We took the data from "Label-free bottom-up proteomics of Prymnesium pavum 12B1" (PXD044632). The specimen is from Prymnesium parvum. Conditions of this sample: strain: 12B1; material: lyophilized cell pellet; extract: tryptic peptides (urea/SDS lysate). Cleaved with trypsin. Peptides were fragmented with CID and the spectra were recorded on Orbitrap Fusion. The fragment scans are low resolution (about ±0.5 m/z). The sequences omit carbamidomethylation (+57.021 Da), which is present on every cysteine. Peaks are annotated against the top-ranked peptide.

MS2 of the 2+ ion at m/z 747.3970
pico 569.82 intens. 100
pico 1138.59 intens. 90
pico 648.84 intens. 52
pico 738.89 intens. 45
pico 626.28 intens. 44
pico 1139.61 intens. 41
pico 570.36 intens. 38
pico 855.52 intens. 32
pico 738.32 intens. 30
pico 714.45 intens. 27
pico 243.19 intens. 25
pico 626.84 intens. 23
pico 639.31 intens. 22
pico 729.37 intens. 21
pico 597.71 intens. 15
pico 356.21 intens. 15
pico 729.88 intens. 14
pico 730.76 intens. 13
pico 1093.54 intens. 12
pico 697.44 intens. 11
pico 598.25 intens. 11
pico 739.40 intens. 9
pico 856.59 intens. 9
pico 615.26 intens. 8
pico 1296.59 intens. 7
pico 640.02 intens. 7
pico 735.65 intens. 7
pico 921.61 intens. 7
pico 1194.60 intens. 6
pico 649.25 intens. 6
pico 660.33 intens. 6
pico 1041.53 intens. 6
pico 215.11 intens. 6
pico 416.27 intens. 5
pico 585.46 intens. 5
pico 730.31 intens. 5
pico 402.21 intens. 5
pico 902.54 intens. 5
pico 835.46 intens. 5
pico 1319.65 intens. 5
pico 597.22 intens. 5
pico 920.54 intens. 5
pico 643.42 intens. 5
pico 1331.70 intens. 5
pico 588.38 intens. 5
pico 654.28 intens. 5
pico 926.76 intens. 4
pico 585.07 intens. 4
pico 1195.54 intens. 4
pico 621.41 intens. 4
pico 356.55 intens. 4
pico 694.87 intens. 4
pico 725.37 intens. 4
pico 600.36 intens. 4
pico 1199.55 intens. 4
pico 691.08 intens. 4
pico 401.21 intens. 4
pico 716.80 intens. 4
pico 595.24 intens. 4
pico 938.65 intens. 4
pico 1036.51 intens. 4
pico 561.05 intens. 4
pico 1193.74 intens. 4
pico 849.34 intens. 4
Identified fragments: 416.27 = y(4); 643.42 = y(6); 855.52 = y(8); 1041.53 = y(10); 1138.59 = y(11); 569.82 = y(11)++; 626.28 = y(12)++; 243.19 = b(2); 356.21 = b(3); 639.31 = b(6); 1319.65 = b(13); 621.41 = b(6)-H2O; 215.11 = a(2); 738.89 = parent-H2O++; 856.59 = y(8) iso1; 1139.61 = y(11) iso1
Candidate sequences:
1. IEIPDAPDQVAAVR | very high, 99%
PTMs: none
Elemental formula: C65H108N18O22
Calculated monoisotopic mass: 1492.7886 Da
Share of listed intensity explained: 50%
Cleavages seen: 7 of 13
Species: Prymnesium parvum